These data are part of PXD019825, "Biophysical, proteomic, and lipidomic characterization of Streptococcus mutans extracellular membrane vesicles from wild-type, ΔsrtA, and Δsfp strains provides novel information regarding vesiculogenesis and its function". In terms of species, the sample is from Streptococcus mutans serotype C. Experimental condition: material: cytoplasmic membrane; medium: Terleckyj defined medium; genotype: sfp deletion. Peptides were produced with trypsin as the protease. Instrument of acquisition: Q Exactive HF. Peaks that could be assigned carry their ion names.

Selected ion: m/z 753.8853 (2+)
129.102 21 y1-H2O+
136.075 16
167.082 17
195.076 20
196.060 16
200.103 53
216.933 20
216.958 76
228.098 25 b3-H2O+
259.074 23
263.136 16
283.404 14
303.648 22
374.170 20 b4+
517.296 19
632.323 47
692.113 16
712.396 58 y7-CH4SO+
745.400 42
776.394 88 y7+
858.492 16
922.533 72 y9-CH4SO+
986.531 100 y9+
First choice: SSAQFPLPM[Oxidation]VNTAK 60%; or something else 40%